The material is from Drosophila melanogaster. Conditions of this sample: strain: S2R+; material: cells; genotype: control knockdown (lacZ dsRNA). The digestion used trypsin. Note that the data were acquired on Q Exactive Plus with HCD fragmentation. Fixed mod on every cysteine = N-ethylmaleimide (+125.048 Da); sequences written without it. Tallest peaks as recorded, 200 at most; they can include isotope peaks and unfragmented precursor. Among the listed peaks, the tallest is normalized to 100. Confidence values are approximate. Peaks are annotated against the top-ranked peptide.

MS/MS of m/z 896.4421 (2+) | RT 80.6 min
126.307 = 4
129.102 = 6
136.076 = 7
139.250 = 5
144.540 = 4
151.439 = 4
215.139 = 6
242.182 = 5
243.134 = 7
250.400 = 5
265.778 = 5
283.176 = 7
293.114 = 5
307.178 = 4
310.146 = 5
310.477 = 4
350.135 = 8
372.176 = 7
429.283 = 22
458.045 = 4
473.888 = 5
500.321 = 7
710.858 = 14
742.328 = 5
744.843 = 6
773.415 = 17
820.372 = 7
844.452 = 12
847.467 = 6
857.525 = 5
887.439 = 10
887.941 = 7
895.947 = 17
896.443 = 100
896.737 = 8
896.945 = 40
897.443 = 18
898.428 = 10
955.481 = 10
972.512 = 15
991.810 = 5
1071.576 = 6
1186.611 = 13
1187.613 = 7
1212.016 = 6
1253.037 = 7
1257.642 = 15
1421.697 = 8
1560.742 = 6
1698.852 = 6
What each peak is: y1-H2O (129.102), imm Y (136.076), a2 (215.139), b2 (243.134), int(PGK) (283.176), int(EY) (293.114), int(YAD) (350.135), b3 (372.176), y4 (429.283), y5 (500.321), y14^2+ (710.858), y8 (773.415), b7 (820.372), y9 (844.452), precursor-H2O^2+ (887.439), precursor-H2O^2+ 13C (887.941), precursor^2+ (896.443), precursor^2+ 13C (896.945), precursor^2+ 13C2 (897.443), y10-NH3 (955.481), y10 (972.512), y11 (1071.576), y12 (1186.611), y12 13C (1187.613), y13 (1257.642)
Possible peptides:
  ELEYADVQASGEAPGKK | near certain
Modifications: none
Bonds covered: 10 of 16
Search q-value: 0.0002
Source protein: Putative ATP-dependent RNA helicase DHX57 (Dmel\CG1582, Q9VZ55)
Location: 680-696
Protein's organism: Drosophila melanogaster
Precursor neutral mass: 1790.870 Da
Order not fixed by the main ion series: E1-L2, S10-E12, P14-K17